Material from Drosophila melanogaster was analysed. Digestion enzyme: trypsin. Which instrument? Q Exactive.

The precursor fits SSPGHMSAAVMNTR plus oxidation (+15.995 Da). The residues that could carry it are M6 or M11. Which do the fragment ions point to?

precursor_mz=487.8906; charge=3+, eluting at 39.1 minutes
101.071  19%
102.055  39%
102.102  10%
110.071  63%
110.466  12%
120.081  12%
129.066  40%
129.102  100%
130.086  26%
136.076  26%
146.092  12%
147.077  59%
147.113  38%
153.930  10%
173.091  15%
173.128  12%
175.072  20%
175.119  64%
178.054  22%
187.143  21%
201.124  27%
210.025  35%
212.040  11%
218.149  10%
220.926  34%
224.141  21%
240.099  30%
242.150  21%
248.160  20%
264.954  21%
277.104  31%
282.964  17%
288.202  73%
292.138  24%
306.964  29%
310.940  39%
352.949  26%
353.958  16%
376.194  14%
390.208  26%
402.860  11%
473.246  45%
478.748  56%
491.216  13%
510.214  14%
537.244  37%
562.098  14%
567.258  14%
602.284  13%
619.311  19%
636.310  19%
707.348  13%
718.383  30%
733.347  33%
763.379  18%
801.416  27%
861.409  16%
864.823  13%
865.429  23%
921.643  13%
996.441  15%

The modified site is M11, giving SSPGHMSAAVM[Oxidation]NTR. It is M11, and not M6, that fits y4 at 537.244, y5 at 636.310 and y8 at 865.429.

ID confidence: 0.99
Interpreted peaks: imm. H 110.071; a2 147.077; b2 175.072; y1 175.119; int. AAV 242.150; int. PGH 292.138; y3 390.208; y4-64 473.246; int. PGHMS 510.214; y4 537.244; y10^2+ 567.258; y5 636.310; y6 707.348; y8-64 801.416; y8 865.429; y9 996.441